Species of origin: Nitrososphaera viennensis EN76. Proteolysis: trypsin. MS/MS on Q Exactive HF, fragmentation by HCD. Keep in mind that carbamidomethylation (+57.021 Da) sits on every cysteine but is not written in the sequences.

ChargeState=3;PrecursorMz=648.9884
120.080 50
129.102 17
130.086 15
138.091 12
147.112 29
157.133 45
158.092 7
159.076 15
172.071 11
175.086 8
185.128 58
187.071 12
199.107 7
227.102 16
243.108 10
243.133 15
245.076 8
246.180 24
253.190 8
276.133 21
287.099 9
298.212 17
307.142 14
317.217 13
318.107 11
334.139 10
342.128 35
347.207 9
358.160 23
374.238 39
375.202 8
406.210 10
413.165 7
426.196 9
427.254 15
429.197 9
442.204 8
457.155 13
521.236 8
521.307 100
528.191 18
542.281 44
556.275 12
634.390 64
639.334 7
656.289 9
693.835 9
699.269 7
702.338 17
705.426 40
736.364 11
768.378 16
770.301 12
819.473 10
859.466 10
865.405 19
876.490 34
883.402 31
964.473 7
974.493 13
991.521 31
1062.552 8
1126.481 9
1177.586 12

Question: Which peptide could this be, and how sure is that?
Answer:
* LAIEDPEDADGNAIFGAVK, 99%

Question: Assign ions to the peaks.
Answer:
120.080: immonium F
129.102: y1-H2O
130.086: y1-NH3
147.112: y1
157.133: a2
159.076: int(DA-CO)
172.071: int(GN)
185.128: b2
187.071: int(DA)
199.107: int(PE-CO)
227.102: int(PE)
243.108: int(GNA)
243.133: int(IE)
245.076: int(ED)
246.180: y2
276.133: int(FGA)
287.099: int(DGN)
298.212: b3
317.217: y3
342.128: int(EDP)
358.160: int(IED)
374.238: y4
375.202: int(FGAV)
413.165: int(PEDA)
427.254: b4
429.197: int(AIED)
457.155: int(DPED)
521.307: y5
528.191: int(PEDAD)
542.281: b5
634.390: y6
639.334: b6
693.835: y14-NH3 2+
702.338: y14 2+
705.426: y7
768.378: b7
819.473: y8
859.466: y9-NH3
876.490: y9
883.402: b8
974.493: y10-NH3
991.521: y10
1062.552: y11
1126.481: b11
1177.586: y12

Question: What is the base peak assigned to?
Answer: It is y5 at m/z 521.307: the last 5 residues (FGAVK), charge 1+.

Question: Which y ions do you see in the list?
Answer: y1, y2, y3, y4, y5, y6, y7, y8, y9, y10, y11, y12 and y14.

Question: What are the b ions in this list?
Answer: b2, b3, b4, b5, b6, b7, b8 and b11.

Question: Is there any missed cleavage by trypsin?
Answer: Zero missed sites.